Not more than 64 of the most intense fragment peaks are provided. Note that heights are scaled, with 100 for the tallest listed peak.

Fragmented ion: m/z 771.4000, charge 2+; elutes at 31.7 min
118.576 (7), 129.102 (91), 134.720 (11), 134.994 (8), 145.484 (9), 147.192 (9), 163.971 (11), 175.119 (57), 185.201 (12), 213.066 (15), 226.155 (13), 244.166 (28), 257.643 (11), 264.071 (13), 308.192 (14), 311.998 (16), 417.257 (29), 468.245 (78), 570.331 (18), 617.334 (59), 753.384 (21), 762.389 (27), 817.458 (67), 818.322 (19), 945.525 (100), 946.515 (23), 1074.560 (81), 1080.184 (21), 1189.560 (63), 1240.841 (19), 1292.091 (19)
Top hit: [-17.0265]-QLKDEGASLAENKR [99%]
Mods: cyclisation to pyroglutamate on the N-terminus
Molecular formula: C64H108N20O24
Cleavages seen: 7 of 13
Peaks accounted for:
ion	m/z
y1	175.119
y3	417.257
b4	468.245
y5	617.334
prec-18(2+)	762.389
y7	817.458
y9	945.525
y10	1074.560
y11	1189.560

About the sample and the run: Organism of origin: Homo sapiens. Proteins were digested with trypsin. Note that fragmentation was by HCD.